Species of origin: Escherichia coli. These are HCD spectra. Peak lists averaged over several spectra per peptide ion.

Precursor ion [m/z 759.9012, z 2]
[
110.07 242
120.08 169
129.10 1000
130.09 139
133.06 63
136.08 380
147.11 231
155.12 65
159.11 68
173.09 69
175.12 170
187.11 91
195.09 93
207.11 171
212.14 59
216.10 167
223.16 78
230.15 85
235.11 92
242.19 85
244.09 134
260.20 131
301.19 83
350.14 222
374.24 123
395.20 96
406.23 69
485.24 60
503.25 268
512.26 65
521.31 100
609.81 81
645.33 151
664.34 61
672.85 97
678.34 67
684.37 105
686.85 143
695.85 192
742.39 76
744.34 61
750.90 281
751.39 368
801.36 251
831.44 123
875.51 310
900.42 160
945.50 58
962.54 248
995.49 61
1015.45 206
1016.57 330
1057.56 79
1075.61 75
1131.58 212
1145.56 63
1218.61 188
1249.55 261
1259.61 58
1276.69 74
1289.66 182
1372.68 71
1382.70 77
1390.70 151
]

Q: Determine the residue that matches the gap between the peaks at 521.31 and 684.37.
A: The interval measures 163.06 and matches tyrosine (Y), residue mass 163.06.

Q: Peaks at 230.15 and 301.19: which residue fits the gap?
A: Peak-to-peak difference 71.04; matches alanine (A), residue mass 71.04.

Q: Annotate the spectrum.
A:
129.10  y1-18
136.08  immonium Y
751.39  p-17(2+)
1016.57  y8
750.90  p-18(2+)
503.25  b5
147.11  y1
1131.58  y9
695.85  y12(2+)
1218.61  y10
1289.66  y11
120.08  immonium F
645.33  y11(2+)
1390.70  y12
686.85  b12(2+)
130.09  y1-17
260.20  y2
374.24  y3
831.44  y6
684.37  y5
521.31  y4
230.15  b2
242.19  y2-18
301.19  b3
609.81  y10(2+)
1372.68  b12
173.09  TA internal
678.34  b12-17(2+)
1145.56  b10
485.24  b5-18
212.14  b2-18
1259.61  b11

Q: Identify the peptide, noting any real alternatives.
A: {"KTASN[Deamidated]GKFYFNLK": 0.99}

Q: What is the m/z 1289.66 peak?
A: m/z 1289.66 represents y11, namely the last 11 residues (ASNGKFYFNLK), charge 1+.